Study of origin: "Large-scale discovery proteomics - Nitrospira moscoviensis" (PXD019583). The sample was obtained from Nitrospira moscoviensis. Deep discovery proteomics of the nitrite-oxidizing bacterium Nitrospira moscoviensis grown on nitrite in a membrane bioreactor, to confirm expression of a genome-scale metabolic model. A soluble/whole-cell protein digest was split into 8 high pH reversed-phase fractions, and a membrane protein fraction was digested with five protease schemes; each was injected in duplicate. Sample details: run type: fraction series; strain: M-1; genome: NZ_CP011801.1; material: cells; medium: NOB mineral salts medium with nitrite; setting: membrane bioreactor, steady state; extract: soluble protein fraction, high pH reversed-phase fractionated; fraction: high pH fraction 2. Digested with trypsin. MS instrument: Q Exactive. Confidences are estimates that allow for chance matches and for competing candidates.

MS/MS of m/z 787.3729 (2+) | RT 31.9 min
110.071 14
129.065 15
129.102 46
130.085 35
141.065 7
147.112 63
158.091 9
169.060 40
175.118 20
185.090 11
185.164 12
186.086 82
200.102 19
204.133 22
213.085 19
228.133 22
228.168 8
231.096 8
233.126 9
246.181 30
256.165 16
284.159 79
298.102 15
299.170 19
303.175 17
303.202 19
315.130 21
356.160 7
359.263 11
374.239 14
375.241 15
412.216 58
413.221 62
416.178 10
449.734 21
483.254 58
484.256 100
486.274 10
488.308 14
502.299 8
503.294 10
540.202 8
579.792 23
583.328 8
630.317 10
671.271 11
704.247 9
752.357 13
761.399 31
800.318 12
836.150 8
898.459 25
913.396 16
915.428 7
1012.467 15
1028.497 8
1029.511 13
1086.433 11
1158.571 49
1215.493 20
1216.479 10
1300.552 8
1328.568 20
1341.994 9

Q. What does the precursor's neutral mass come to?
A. Subtract 1.00728 from the m/z and multiply the result by 2: 1572.731 Da.

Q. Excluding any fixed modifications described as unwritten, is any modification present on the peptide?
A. No reportable modification.

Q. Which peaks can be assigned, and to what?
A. 147.112 = y1 +K | 246.181 = y2 +V | 359.263 = y3 +L | 488.308 = y4 +E | 761.399 = y7 +GTD | 898.459 = y8 +H | 449.734 = y8²⁺ | 1158.571 = y10 +PY | 579.792 = y10²⁺ | 630.317 = y11²⁺ +T | 186.086 = b2 +GQ | 315.130 = b3 +E | 416.178 = b4 +T | 1086.433 = b10 | 1215.493 = b11 +E | 1328.568 = b12 +L | 129.102 = y1-H2O | 130.085 = y1-NH3 | 228.168 = y2-H2O | 169.060 = b2-NH3 | 298.102 = b3-NH3 | 158.091 = a2 | 671.271 = int(PYHGTD) | 110.071 = imm H

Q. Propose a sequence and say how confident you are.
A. GQETPYHGTDELVK
Certainty: firm, 99%

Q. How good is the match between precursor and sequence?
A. The calculated m/z equals 787.3783; accordingly, the error equals -6.8 ppm.

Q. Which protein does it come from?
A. DNA gyrase subunit B (gyrB, A0A0K2G792), residues 729 to 742.